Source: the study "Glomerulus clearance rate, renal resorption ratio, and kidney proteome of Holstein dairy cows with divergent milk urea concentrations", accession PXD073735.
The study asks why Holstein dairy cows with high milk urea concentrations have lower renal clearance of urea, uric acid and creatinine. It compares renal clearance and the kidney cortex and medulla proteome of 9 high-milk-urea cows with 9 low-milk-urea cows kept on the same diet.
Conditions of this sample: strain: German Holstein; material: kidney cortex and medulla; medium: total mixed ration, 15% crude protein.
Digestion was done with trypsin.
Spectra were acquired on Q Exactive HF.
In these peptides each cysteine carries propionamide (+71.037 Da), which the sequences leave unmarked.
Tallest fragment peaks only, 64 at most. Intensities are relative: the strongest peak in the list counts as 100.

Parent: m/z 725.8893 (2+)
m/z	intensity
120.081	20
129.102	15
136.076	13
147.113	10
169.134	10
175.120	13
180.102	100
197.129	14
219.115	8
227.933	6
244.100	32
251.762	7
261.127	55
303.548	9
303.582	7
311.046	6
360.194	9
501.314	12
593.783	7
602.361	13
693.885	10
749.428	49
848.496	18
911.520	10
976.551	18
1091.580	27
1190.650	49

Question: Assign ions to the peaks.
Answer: y(1) = 175.120 | y(4) = 501.314 | y(5) = 602.361 | y(6) = 749.428 | y(7) = 848.496 | y(8) = 976.551 | y(9) = 1091.580 | y(10) = 1190.650 | b(2) = 261.127 | b(3) = 360.194 | b(2)-CH4SO = 197.129 | prec-CH4SO++ = 693.885 | Imm-F = 120.081

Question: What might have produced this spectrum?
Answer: LM[Oxidation]VDQVFTQVVR
Estimated confidence: 99%

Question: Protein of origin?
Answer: Uncharacterized protein (A0AAA9T323), residues 343 to 354; it is shared, with other genes numbering 1.

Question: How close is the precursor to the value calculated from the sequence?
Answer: The computed m/z is 725.8898; the error is therefore -0.6 ppm.

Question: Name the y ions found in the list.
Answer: y1, y4, y5, y6, y7, y8, y9 and y10.